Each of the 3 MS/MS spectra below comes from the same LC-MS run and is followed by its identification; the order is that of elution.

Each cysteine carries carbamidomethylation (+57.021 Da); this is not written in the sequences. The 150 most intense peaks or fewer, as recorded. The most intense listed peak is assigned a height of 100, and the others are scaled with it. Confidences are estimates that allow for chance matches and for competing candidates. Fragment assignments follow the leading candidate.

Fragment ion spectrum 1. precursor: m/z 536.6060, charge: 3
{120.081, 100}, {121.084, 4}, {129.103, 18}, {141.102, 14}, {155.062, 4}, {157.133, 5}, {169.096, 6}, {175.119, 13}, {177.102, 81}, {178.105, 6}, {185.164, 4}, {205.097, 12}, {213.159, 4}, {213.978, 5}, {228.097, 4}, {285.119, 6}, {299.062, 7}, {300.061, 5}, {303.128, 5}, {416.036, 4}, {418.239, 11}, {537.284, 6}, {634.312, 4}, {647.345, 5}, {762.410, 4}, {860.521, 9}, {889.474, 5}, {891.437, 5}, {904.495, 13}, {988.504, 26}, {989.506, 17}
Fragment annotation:
120.081 Imm-F
121.084 Imm-F isotope
175.119 y1
177.102 a2
178.105 a2 isotope
205.097 b2
303.128 int GSSA
418.239 y4
634.312 y6
762.410 y7
988.504 y9
989.506 y9 isotope
Suggested sequence: GFGSSALPEKTDGSVR, 90%
PTMs: none
Neutral mass: 1606.796 Da

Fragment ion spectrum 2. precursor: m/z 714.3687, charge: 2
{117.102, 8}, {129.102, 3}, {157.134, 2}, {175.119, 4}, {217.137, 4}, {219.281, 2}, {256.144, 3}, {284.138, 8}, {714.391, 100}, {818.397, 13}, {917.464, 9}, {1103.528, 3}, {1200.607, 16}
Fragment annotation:
175.119 y1
256.144 int PW-CO
284.138 int PW
818.397 y8
917.464 y9
1103.528 y10
1200.607 y11
Suggested sequence: VQPWVSAATSPER, 90%
PTMs: none
Neutral mass: 1426.723 Da

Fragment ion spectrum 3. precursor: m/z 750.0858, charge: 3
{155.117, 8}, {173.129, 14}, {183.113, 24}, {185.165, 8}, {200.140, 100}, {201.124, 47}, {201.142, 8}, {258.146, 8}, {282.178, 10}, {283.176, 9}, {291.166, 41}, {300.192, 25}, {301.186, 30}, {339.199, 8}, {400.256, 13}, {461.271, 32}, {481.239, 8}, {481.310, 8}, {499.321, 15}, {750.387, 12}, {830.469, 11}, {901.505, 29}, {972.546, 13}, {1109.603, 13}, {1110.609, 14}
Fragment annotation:
173.129 int TV-CO
183.113 b2-NH3
200.140 b2
201.124 int TV
201.142 b2 isotope
258.146 int LGS
283.176 b3-H2O
291.166 y3
300.192 int TVV
301.186 b3
400.256 b4
461.271 y5
481.310 b5-H2O
499.321 b5
830.469 y9
901.505 y10
972.546 y11
1109.603 y12
1110.609 y12 isotope
Suggested sequence: AKTVVIGGGVAGEHAAANALGLGSK, 90%
PTMs: none
Neutral mass: 2247.236 Da

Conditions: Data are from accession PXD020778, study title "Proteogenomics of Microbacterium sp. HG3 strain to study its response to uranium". In terms of species, the sample is from Microbacterium sp. Conditions of this sample: strain: HG3. Digestion protease: trypsin. These spectra were measured on Q Exactive HF.